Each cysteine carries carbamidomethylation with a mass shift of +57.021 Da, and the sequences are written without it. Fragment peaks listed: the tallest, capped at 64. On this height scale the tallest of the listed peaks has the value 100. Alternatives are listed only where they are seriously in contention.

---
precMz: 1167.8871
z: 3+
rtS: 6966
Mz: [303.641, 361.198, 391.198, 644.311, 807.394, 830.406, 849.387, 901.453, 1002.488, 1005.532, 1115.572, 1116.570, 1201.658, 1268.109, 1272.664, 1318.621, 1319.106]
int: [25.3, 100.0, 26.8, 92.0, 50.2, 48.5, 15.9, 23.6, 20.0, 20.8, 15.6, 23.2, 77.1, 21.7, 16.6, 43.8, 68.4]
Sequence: NLYNDFVTCMNTDERQDIAPVVVSACQTLK
Match confidence: 60%
Alternatives: none of these 40%
Precursor neutral mass: 3500.639 Da
Ions assigned: 391.198 is b_3, 807.394 is y_7, 849.387 is b_7-NH3, 1005.532 is y_9, 1201.658 is y_11, 1268.109 is y_22 2+, 1318.621 is y_23 2+

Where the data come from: Species: Streptococcus mutans serotype C. Recorded for this sample: material: cytoplasmic membrane; medium: Terleckyj defined medium; genotype: srtA deletion. Proteolysis was carried out with trypsin. Instrument = Q Exactive HF.